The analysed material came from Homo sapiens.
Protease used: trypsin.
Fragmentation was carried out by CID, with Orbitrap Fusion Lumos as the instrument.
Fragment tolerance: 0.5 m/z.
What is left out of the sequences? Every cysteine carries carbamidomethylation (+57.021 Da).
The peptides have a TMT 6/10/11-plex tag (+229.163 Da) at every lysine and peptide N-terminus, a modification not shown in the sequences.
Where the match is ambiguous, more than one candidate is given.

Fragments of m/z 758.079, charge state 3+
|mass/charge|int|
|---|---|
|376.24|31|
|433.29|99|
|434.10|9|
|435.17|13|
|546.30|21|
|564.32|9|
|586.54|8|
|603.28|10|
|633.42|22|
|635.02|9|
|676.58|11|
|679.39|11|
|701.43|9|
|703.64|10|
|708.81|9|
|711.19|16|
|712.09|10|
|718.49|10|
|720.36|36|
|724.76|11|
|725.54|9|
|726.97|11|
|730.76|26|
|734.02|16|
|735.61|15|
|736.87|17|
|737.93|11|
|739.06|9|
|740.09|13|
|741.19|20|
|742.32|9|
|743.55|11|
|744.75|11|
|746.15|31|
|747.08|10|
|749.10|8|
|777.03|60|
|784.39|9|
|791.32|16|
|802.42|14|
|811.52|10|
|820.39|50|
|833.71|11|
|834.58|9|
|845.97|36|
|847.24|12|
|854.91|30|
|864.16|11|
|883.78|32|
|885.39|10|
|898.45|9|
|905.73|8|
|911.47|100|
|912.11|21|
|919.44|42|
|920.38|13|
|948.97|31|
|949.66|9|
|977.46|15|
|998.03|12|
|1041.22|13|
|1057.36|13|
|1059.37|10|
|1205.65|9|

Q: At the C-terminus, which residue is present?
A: Lysine, i.e. K.

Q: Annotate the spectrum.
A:
- 376.24: y(1)
- 433.29: y(2)
- 546.30: y(3)
- 633.42: y(4)
- 720.36: y(5)
- 791.32: b(5)
- 977.46: b(7)
- 1205.65: b(9)
- 603.28: b(9)^2
- 777.03: b(12)^2
- 820.39: b(13)^2
- 864.16: b(14)^2
- 948.97: b(16)^2
- 811.52: b(13)-H2O^2
- 854.91: b(14)-H2O^2
- 911.47: b(15)-H2O^2
- 434.10: y(2) isotope

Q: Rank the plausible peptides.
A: SYPDVSVDISM[Oxidation]LSSLGK
Confidence in the match: firm

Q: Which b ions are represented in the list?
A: b5, b7, b9, b12, b13, b14 and b16.

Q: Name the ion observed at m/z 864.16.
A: The m/z 864.16 peak is b(14)^2, meaning the first 14 residues (SYPDVSVDISMLSS), charge 2+.